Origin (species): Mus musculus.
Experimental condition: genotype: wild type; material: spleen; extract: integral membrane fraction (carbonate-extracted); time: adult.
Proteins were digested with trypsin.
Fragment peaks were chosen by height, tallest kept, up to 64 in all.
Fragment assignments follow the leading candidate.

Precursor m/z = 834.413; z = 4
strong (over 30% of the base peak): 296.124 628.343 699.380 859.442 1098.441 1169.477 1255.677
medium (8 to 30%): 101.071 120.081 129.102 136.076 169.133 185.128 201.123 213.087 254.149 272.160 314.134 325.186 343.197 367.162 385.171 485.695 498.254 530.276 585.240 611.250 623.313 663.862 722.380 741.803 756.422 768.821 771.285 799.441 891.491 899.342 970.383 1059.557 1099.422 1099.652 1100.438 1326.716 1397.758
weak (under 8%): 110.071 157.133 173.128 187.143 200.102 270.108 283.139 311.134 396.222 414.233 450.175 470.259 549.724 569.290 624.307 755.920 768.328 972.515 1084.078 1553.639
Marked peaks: 1169.477 = b11, 1255.677 = y11, 628.343 = y11++, 296.124 = internal PDT-H2O, 1098.441 = b10, 699.380 = y13++, 859.442 = y7, 314.134 = internal PDT, 663.862 = y12++, 272.160 = internal IAS, 385.171 = internal APDT, 970.383 = b9, 899.342 = b8, 623.313 = y5, 722.380 = y6, 1059.557 = y9, 799.441 = y15++, 585.240 = b11++, 343.197 = internal AIAS, 213.087 = internal PD, 1326.716 = y12, 1397.758 = y13, 136.076 = imm. Y, 485.695 = b9++, 201.123 = internal SL, 498.254 = internal PDTAI, 101.071 = imm. Q, 611.250 = b6, 530.276 = y9++, 185.128 = internal AI, 771.285 = b7, 768.821 = b15-NH3++, 741.803 = b14++, 254.149 = internal IAS-H2O, 891.491 = y17++, 756.422 = y14++ isotope, 549.724 = b10++, 755.920 = y14++, 283.139 = a4, 569.290 = internal PDTAIA, 311.134 = b4, 173.128 = internal SL-CO, 200.102 = internal QA, 972.515 = y8, 110.071 = imm. H, 1553.639 = b15, 450.175 = b8++, 157.133 = internal AI-CO, 768.328 = b15-H2O++
Call: (-17.03)-QAGAYHC(+57.02)QAQAPDTAIASLAAPVSLHVSYTPR, 0.99
Chemical formula: C146H224N42O46S; Calculated monoisotopic mass: 3333.6201 Da; Cleavages seen: 19 of 31; From protein: Sialoadhesin (Siglec1, Q62230); Measured neutral mass: 3333.623 Da; Stretches of unproven order: Q1-A4, Y5-H6, P12-T14, I16-A17, P22-V23, S28-R32